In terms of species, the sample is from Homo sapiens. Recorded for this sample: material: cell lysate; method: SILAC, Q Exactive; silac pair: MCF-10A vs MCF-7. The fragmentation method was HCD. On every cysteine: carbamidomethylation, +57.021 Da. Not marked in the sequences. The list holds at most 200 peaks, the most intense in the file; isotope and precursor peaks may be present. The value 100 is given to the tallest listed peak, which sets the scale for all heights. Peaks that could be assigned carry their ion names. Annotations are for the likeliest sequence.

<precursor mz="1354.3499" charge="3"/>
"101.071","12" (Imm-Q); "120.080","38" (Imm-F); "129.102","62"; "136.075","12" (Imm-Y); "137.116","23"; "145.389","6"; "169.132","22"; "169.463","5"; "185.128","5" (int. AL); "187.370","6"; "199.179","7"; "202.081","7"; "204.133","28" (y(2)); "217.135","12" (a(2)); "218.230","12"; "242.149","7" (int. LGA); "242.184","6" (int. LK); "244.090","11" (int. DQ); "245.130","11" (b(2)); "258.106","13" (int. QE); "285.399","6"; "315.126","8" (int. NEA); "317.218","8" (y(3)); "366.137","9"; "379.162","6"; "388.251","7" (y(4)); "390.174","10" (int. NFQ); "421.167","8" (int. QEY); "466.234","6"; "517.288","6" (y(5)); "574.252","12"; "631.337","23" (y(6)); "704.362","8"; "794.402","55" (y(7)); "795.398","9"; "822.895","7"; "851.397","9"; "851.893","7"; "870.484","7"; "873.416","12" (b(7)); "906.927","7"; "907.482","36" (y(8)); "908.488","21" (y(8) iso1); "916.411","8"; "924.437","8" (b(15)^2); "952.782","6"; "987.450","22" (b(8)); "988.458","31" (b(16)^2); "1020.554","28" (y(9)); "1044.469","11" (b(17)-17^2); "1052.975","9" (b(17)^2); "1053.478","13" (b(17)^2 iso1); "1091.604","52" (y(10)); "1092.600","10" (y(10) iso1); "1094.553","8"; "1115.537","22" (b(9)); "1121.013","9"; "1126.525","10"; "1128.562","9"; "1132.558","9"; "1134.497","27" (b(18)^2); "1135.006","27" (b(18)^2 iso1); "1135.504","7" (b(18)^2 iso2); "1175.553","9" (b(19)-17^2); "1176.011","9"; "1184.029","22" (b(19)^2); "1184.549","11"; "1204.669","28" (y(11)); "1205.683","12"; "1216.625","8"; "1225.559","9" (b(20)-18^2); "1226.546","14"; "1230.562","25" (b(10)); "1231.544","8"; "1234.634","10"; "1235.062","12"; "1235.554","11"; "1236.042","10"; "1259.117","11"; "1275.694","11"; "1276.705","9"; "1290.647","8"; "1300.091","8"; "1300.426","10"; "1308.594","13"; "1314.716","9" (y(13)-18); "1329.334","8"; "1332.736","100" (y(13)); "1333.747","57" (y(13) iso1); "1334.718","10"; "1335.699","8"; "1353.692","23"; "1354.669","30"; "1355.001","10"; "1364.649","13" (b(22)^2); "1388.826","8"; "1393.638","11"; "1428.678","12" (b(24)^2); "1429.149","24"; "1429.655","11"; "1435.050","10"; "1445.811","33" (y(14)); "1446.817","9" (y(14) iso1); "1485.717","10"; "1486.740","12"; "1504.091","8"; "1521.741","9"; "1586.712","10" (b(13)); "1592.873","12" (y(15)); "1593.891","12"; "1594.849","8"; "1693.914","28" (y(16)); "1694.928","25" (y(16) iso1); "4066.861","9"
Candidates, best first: {"LMEDLDRNKDQEVNFQEYVTFLGALALIYNEALKG with an M+1 precursor": "85%", "something unlisted": "15%"}
Modifications: none
Chemical formula: C182H283N45O58S
Bond coverage: 24 of 34
Protein: Protein S100-A6 (S100A6, P06703)
Measured neutral mass: 4060.028 Da (M+1 peak)
Residues the ladder does not order: L1-M2, E3-R7, Q11-V13, N14-F15, G23-A24, K34-G35